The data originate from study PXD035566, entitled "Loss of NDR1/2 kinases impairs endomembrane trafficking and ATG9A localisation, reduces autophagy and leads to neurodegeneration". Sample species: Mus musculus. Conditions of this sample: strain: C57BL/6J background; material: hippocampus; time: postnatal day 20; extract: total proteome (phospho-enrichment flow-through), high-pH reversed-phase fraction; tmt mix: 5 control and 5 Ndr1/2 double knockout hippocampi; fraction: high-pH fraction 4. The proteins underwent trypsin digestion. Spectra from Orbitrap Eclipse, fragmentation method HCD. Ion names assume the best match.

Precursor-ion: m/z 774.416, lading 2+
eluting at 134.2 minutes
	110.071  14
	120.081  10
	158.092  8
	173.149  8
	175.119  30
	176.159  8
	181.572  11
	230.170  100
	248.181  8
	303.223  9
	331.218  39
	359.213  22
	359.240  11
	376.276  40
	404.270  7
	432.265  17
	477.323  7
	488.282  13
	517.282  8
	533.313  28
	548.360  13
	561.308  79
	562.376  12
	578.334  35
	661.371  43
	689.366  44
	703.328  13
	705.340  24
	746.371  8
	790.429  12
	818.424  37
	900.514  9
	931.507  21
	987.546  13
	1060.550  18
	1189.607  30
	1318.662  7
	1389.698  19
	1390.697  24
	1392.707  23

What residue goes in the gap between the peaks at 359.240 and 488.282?
The gap amounts to 129.042; the matching residue is glutamate (E) at residue mass 129.043.

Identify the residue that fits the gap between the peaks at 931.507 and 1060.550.
A difference of 129.043 is observed; it matches glutamate (E), residue mass 129.043.

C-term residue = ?
R, that is, arginine.

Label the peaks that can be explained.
[(175.119, "y(1)"), (359.240, "y(3)"), (488.282, "y(4)"), (900.514, "y(8)"), (987.546, "y(9)"), (359.213, "b(1)"), (705.340, "b(4)"), (818.424, "b(5)"), (931.507, "b(6)"), (1060.550, "b(7)"), (158.092, "y(1)-NH3"), (331.218, "a(1)"), (790.429, "a(5)"), (230.170, "cleaved tag")]

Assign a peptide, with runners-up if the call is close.
[TMT6plex]-EW[Oxidation]SGLLEELAR
Probability: 0.90
Next best: none found